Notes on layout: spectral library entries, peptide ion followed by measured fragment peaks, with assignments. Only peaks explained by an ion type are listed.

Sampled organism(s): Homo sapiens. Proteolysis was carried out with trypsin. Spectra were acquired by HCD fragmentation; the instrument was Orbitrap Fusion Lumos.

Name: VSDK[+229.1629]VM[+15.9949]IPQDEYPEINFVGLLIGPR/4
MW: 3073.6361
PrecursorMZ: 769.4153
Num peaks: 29
120.0802 46 imm(F)
136.0751 16 imm(Y)
175.1185 10 y1
199.1073 14 internal-PE-CO
226.1184 15 internal-PQ
227.1018 26 internal-PE
228.1331 7 internal-IN
230.1695 24 tag ion
312.1667 13 y3-NH3
329.1931 21 y3
341.1457 15 internal-PQD
442.2762 21 y4
454.2314 16 internal-IPQD
470.1871 20 internal-PQDE
555.3618 18 y5
560.3233 7 internal-SDK[+229.1629]
633.2524 14 internal-PQDEY
659.3845 10 b4
668.4436 8 y6
725.4667 100 y7
744.3848 18 b11^2
758.4551 8 b5
824.5345 43 y8
825.9143 18 b12^2
905.4961 19 b6
954.5773 9 y9-NH3
971.5991 17 y9
1018.5779 41 b7
1085.6447 20 y10
Reliability: firm, 99%